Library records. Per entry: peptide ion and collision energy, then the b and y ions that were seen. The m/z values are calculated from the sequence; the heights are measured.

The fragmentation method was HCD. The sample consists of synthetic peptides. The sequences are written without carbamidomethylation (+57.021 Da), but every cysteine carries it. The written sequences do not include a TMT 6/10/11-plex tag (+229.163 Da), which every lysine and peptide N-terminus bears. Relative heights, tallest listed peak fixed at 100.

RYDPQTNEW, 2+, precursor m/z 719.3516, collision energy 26
205.097 4 y1
386.271 3 b1
445.240 4 b5 2+
448.183 2 y3
495.764 3 b6 2+
549.230 4 y4
549.335 2 b2
552.785 7 b7 2+
617.307 49 b8 2+
664.362 100 b3
774.342 54 y6
889.473 6 b5
990.521 3 b6
1104.564 7 b7
1233.606 8 b8

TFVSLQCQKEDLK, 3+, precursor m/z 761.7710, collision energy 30
331.218 17 b1
376.276 24 y1
478.286 14 b2
489.360 68 y2
545.847 9 y5 2+
577.355 19 b3
604.387 12 y3
609.877 10 y6 2+
664.387 10 b4
689.892 15 y7 2+
733.429 22 y4
753.921 21 y8 2+
775.942 18 b9 2+
777.471 11 b5
810.463 11 y9 2+
840.463 17 b10 2+
853.979 38 y10 2+
897.977 100 b11 2+
903.513 21 y11 2+
905.529 12 b6
954.519 11 b12 2+
977.048 34 y12 2+
1090.687 4 y5

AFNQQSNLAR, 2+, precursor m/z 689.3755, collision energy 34
175.119 100 y1
246.156 9 y2
301.207 85 b1
448.276 37 b2
560.315 34 y5
562.319 34 b3
688.374 25 y6
690.377 80 b4
816.432 16 y7
818.436 96 b5
905.468 94 b6
930.475 43 y8
1019.511 55 b7
1077.544 68 y9
1132.595 32 b8
1203.632 53 b9

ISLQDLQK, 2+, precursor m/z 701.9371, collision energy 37
343.254 65 b1
376.276 52 y1
430.286 52 b2
504.334 35 y2
543.370 25 b3
617.418 80 y3
671.429 24 b4
732.445 35 y4
786.456 100 b5
860.504 30 y5
899.540 25 b6
973.588 18 y6
1027.599 23 b7
1060.620 69 y7

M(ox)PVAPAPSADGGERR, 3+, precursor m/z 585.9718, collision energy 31
166.114 36 y2 2+
175.119 9 y1
287.656 100 y5 2+
331.220 3 y2
345.170 6 y6 2+
377.206 17 b1
380.688 2 y7 2+
472.731 34 y9 2+
556.776 14 y11 2+
573.327 5 b3
574.306 9 y5
592.294 5 y12 2+
644.364 24 b4
689.333 12 y6
690.355 42 y14 2+
760.370 4 y7
791.398 6 b14 2+
812.454 20 b6
847.402 3 y8
944.454 8 y9
1015.492 2 y10
1067.576 1 b9
1112.544 2 y11
1182.603 13 b10
1425.688 5 b13

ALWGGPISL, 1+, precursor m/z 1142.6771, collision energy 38
219.134 2 y2
301.207 95 b1
414.291 100 b2
429.271 3 y4
600.371 26 b3
657.392 29 b4
714.414 29 b5
811.466 4 b6
924.550 4 b7
1011.582 2 b8

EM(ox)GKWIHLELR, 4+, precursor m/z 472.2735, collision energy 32
175.119 17 y1
265.668 2 y4 2+
288.203 41 y2
334.198 56 y5 2+
359.213 7 b1
390.740 5 y6 2+
417.246 41 y3
452.921 15 b7 3+
460.767 71 b4 2+
460.949 5 y9 3+
490.616 2 b8 3+
530.330 100 y4
533.630 7 b9 3+
553.807 61 b5 2+
571.325 2 b10 3+
610.349 56 b6 2+
667.389 80 y5
678.879 7 b7 2+
780.473 10 y6

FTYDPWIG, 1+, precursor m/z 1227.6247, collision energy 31
377.239 10 b1
472.255 1 y4
478.286 11 b2
641.350 7 b3
756.377 100 b4
853.429 5 b5
1039.509 11 b6
1152.593 4 b7

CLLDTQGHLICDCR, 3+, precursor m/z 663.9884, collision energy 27
175.119 39 y1
335.150 82 y2
487.221 31 y7 2+
503.285 15 b2
515.732 18 y8 2+
577.795 100 b8 2+
610.207 36 y4
616.369 9 b3
630.285 46 y10 2+
634.337 72 b9 2+
690.879 33 b10 2+
723.291 74 y5
731.396 54 b4
828.408 56 b12 2+
832.444 17 b5
836.375 53 y6
960.502 14 b6
1017.524 29 b7
1030.456 15 y8

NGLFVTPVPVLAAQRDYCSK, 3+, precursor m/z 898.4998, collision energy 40
344.213 34 b1
376.276 52 y1
401.235 61 b2
463.308 17 y2
514.319 82 b3
623.338 11 y3
661.387 100 b4
664.335 4 y9 2+
760.456 50 b5
786.402 24 y4
818.938 30 y12 2+
861.503 45 b6
901.429 15 y5
916.998 11 y14 2+
967.522 10 y15 2+
1057.624 15 b8
1327.663 5 y9
1636.868 18 y12
1832.989 9 y14

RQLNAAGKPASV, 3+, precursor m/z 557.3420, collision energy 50
118.086 23 y1
193.639 30 b1 2+
205.118 62 y2
257.669 34 b2 2+
276.155 11 y3
314.211 14 b3 2+
371.232 100 b4 2+
373.208 30 y4
386.271 86 b1
406.751 32 b5 2+
442.269 23 b6 2+
470.780 21 b7 2+
514.330 16 b2
627.414 27 b3
649.409 11 b8 2+
730.466 7 y5
741.457 38 b4
787.488 14 y6
812.494 20 b5
858.525 7 y7
883.531 9 b6
940.553 70 b7

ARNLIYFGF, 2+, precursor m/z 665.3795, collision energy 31
166.086 31 y1
223.108 31 y2
301.207 2 b1
342.721 20 b4 2+
370.176 18 y3
399.263 45 b5 2+
457.308 4 b2
480.795 100 b6 2+
533.239 5 y4
554.329 81 b7 2+
571.351 4 b3
582.840 56 b8 2+
684.435 12 b4
797.519 39 b5
960.583 46 b6
1029.552 2 y8
1107.651 10 b7
1164.673 8 b8

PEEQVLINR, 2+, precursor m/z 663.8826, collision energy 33
175.119 100 y1
289.162 18 y2
327.223 2 b1
402.246 15 y3
456.266 49 b2
515.330 14 y4
585.308 36 b3
614.398 12 y5
713.367 59 b4
742.457 30 y6
812.435 79 b5
871.500 29 y7
925.519 60 b6
1000.542 8 y8
1038.603 28 b7
1152.646 31 b8